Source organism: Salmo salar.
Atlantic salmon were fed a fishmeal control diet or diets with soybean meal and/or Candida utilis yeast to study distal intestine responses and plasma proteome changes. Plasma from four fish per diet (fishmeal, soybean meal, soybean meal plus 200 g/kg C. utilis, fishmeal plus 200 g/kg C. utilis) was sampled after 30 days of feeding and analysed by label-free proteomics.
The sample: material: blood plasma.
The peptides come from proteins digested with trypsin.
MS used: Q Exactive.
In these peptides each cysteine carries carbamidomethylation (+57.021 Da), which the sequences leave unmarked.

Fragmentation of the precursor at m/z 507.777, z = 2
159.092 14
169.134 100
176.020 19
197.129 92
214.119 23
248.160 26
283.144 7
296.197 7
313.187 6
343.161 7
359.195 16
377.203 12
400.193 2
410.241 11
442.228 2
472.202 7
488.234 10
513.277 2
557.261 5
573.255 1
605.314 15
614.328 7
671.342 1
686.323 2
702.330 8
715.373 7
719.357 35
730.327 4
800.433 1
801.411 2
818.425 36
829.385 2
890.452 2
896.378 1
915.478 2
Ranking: {"(+26.02)-VAVNVEETK": "medium"}
Peak identities: 248.160 y2, 377.203 y3, 605.314 y5, 719.357 y6, 818.425 y7, 197.129 b2, 296.197 b3, 410.241 b4, 359.195 y3-H2O, 488.234 y4-H2O, 702.330 y6-NH3, 169.134 a2, 214.119 internal VN, 313.187 internal VNV, 343.161 internal NVE, 442.228 internal VNVE, 472.202 internal NVEE